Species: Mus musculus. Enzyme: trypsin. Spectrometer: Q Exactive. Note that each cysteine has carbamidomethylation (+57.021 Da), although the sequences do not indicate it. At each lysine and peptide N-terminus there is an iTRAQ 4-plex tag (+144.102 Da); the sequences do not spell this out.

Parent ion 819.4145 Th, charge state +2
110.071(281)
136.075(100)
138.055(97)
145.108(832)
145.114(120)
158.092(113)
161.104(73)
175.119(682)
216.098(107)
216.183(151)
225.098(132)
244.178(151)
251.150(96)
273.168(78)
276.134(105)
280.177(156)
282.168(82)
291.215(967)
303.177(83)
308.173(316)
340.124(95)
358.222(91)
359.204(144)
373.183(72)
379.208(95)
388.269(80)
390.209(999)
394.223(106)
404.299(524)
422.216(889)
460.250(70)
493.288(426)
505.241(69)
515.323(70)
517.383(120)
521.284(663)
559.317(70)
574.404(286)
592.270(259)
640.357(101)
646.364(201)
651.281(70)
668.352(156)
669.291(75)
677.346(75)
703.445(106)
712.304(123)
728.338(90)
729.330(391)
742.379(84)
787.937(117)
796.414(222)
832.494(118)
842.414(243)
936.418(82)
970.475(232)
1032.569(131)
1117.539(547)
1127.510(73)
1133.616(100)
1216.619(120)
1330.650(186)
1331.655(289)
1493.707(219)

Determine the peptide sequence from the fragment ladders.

From precursor m/z 819.4145 and charge 2+, the neutral mass comes to 1636.814 Da.

Beginning at water plus a proton (19.018), read the y ions from the C-terminus:
y1 175.119: +156.101 = R
y2 303.177: +128.058 = Q
y3 390.209: +87.032 = S
y4 505.241: +115.032 = D
y5 592.270: +87.029 = S
y6 729.330: +137.060 = H
y7 842.414: +113.084 = L/I
y8 970.475: +128.061 = Q
y9 1117.539: +147.064 = F
y10 1216.619: +99.080 = V
y11 1330.650: +114.031 = N
Last y -> MH+ (whole peptide): 307.17 = Y with the terminal +144.10

For the b series, read from the N-terminus and start from a proton (1.007):
b1 308.173: +307.166 = Y with the terminal +144.10
b2 422.216: +114.043 = N
b3 521.284: +99.068 = V
b4 668.352: +147.068 = F
b5 796.414: +128.062 = Q

We match the spectrum to YNVFQIHSDSQR, calculated mass 1636.808 Da. Note that the steps do not separate L from I.

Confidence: 0.99
Labelled peaks:
m/z 390.21: y_3
m/z 422.22: b_2
m/z 145.11: intact tag
m/z 175.12: y_1
m/z 521.28: b_3
m/z 1117.54: y_9
m/z 493.29: a_3
m/z 729.33: y_6
m/z 308.17: b_1
m/z 1331.66: y_11 M+1
m/z 110.07: imm. H
m/z 592.27: y_5
m/z 842.41: y_7
m/z 970.48: y_8
m/z 796.41: b_5
m/z 1330.65: y_11
m/z 668.35: b_4
m/z 280.18: a_1
m/z 225.10: int(HS)
m/z 712.30: y_6-NH3
m/z 1216.62: y_10
m/z 158.09: y_1-NH3
m/z 216.10: int(SQ)
m/z 394.22: a_2
m/z 276.13: int(FQ)
m/z 640.36: a_4
m/z 136.08: imm. Y
m/z 251.15: int(IH)
m/z 340.12: int(HSD)
m/z 379.21: int(QIH)
m/z 303.18: y_2
m/z 373.18: y_3-NH3
m/z 505.24: y_4